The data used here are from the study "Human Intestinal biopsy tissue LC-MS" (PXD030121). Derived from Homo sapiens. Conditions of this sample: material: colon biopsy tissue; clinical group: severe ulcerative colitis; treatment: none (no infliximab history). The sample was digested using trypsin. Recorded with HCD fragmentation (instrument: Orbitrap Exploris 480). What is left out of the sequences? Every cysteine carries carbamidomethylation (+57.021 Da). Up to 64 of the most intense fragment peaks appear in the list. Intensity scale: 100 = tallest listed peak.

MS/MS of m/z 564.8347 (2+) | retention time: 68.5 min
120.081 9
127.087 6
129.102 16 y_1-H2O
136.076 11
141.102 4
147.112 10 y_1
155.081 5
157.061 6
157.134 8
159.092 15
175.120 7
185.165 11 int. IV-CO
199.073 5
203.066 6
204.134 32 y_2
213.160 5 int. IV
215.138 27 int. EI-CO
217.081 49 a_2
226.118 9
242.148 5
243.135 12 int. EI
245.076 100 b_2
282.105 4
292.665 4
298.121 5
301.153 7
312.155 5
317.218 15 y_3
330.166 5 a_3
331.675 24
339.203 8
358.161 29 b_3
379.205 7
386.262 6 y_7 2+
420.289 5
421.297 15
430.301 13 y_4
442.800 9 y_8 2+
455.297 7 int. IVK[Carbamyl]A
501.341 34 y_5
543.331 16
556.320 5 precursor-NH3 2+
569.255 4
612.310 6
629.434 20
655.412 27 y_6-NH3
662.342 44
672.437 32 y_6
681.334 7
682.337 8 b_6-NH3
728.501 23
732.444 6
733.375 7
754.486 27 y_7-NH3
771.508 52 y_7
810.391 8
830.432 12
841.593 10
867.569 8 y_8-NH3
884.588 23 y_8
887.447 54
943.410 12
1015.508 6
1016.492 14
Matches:
- DEIVK[Carbamyl]ALLGK (high)
Chemical formula: C50H89N13O16
Precursor mass error: -0.2 ppm
Matched intensity: 56%
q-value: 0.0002
Order not shown by the fragments: D1-E2